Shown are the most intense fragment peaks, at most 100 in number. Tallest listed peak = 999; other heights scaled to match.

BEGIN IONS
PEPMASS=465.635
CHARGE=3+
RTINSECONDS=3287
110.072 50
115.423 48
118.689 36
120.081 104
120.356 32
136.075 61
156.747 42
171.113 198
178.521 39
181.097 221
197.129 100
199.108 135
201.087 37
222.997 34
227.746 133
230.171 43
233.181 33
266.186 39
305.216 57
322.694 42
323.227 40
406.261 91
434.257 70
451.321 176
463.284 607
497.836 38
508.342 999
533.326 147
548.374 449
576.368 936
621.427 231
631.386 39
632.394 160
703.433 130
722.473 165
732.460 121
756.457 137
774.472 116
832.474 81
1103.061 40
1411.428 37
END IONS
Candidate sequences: {"(+304.21)-TGIPTLGK(+304.21)": 0.99}
Formula: C51[13C]14H113N11[15N]4O17
Intensity explained: 72%
Bonds covered: 7 of 7
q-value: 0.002
Protein: Bifunctional methylenetetrahydrofolate dehydrogenase/cyclohydrolase, mitochondrial (MTHFD2, P13995)
Location: 187-194
Taxon: Homo sapiens
Order taken from the database: none
Peak identities:
y1	451.32
y2	508.34
y3	621.43
y4	722.47
b1	406.26
b2	463.28
b3	576.37
b5	774.47
b5-H2O	756.46
a3	548.37
internal GI	171.11
internal PT-H2O	181.10
internal PT	199.11
whole tag	305.22

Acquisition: The sample was obtained from Homo sapiens. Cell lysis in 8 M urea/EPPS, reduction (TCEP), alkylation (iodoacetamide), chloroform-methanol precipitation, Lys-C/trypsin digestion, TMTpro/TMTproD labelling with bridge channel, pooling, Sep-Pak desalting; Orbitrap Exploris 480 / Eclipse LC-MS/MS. Sample conditions: material: cells. Protein cleavage by trypsin. Precursors were fragmented using HCD.